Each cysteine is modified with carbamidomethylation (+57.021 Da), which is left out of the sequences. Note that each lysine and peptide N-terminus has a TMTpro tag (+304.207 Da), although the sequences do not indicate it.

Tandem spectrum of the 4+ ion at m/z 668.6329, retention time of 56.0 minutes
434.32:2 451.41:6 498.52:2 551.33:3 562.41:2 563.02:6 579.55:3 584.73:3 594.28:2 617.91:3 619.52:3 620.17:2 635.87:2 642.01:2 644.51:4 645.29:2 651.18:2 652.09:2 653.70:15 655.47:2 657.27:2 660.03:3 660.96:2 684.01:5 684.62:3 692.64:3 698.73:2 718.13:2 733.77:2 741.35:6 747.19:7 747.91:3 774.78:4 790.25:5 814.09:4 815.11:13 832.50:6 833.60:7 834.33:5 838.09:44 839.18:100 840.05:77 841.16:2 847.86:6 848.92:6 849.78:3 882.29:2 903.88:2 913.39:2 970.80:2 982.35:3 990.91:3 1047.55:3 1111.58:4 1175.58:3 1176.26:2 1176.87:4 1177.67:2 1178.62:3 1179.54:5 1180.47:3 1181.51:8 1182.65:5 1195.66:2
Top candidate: EKEELEQREAELQK [99%]
Modifications: only the fixed ones | Formula: C97[13C]21H198N24[15N]6O38 | Calculated mass: 2670.5010 Da | Precursor mass error: +0.6 ppm | Backbone bonds with an ion: 4 of 13 | Protein match: Eukaryotic translation initiation factor 3 subunit A (EIF3A, Q14152) | Position in protein: 590-603 | Order taken from the database: E1-E3, E4-E6, R8-Q13
Peak labels: [(451.41, "y1 +K"), (653.70, "y8^2+"), (839.18, "y11^2+ +ELE"), (747.91, "b7^2+")]

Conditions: Sample organism: Homo sapiens. Proteome integral solubility alteration (PISA) thermal stability assays were used to find proteins whose thermostability changes with calcium, across human cell lysate, yeast lysate and mouse mitochondria. In these runs, HEK293T lysates treated with EGTA, calcium, magnesium or calcium plus magnesium were heated over a 42-62 °C gradient, and the soluble fractions were TMTpro-multiplexed and fractionated. Recorded for this sample: strain: HEK293T; material: cell lysate, soluble fraction after heating; treatment: thermal gradient 42-62 °C (PISA). Enzymatic digestion was performed using trypsin. Instrument = Orbitrap Eclipse; fragmentation = CID. The fragment scans are low resolution (about ±0.5 m/z).